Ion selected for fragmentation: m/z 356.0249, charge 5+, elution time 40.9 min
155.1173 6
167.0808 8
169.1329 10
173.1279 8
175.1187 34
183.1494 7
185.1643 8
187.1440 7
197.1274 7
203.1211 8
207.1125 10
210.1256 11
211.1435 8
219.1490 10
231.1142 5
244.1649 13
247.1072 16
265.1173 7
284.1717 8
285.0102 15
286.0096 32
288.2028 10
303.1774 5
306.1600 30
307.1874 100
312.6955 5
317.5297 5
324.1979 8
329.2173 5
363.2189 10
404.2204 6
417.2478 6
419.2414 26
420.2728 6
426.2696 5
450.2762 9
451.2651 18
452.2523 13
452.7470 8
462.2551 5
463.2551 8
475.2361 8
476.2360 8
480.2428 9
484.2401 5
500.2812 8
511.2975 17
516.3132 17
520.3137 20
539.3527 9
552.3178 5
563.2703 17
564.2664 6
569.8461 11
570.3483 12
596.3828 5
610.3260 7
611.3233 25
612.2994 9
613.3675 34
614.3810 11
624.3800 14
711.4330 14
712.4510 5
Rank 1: VTKVPLVAEKPLKEPK
Confidence in the match: 90%
Alternative assignments: n/a
Chemical formula: C83H146N20O22 | Monoisotopic mass: 1775.0921 Da | Matched intensity: 16% | Cleavages seen: 8 of 15 | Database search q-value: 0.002 | Source protein: Glycine--tRNA ligase (Gars1, A0A9J7JZ26) | Order not fixed by the main ion series: V1-K3, P5-L6, A8-E9, L12-E14, P15-K16
Peaks accounted for: 173.1279 a2 | 244.1649 y2 | 329.2173 b3 | 420.2728 y7(2+) | 450.2762 y12(3+) | 511.2975 y9-H2O(2+) | 520.3137 y9(2+) | 569.8461 y10(2+) | 570.3483 y10(2+) iso1 | 596.3828 y5-H2O | 614.3810 y5 | 711.4330 y6

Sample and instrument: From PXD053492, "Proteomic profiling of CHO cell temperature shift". The material is from Cricetulus griseus. Experimental condition: strain: CHO-K1 (monoclonal antibody producing); material: cells; medium: SFM-II; treatment: 37 °C (no shift). Cleaved with trypsin. Peptides were fragmented with HCD and the spectra were recorded on Orbitrap Eclipse.